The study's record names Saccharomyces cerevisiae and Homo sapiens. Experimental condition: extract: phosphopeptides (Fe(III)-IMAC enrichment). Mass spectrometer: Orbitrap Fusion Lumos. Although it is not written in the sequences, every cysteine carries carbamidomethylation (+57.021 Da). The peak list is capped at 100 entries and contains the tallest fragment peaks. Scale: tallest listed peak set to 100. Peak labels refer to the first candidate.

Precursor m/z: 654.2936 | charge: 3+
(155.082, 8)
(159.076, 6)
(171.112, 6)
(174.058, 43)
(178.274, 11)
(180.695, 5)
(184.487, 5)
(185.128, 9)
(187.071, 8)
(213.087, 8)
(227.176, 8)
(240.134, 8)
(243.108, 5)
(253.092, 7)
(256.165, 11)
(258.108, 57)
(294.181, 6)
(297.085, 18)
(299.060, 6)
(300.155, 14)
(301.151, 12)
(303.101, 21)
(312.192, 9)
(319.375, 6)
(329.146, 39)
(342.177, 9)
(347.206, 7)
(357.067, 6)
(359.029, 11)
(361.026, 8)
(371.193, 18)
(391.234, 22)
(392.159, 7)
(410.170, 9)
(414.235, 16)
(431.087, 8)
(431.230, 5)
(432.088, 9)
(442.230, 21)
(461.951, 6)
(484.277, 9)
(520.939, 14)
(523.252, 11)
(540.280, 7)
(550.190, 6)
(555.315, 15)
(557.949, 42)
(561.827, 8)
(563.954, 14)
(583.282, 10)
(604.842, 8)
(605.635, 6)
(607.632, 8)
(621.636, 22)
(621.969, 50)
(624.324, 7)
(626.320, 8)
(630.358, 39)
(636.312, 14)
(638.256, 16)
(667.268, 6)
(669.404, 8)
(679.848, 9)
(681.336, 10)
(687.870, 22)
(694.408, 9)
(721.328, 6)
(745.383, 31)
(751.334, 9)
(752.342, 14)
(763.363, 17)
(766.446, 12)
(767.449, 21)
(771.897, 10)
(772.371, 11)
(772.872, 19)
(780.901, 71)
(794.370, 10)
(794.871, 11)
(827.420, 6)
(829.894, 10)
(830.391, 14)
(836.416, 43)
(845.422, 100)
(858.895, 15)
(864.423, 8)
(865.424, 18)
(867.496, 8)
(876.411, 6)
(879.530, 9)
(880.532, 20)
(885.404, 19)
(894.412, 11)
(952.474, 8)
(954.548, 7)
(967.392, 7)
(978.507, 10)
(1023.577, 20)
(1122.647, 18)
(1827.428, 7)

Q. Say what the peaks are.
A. b1 174.06, y2 294.18, b2 303.10, y3 391.23, y9-H3PO4++ 561.83, p-H3PO4+++ 621.64, y10-H3PO4++ 630.36, y11-H3PO4++ 687.87, y5 694.41, y12-H3PO4++ 745.38, y13-H3PO4++ 780.90, y12++ 794.37, y12++ 13C 794.87, y13++ 829.89, y13++ 13C 830.39, y14-H3PO4++ 845.42, b14-H3PO4++ 858.90, y14-H2O++ 885.40, y14++ 894.41, y7 954.55, y8-H3PO4 1023.58, y9-H3PO4 1122.65

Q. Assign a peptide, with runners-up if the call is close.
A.
- [+42.0106]-MEADDHVS[+79.9663]LFRFPFK, 99%

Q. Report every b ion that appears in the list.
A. b1 and b2.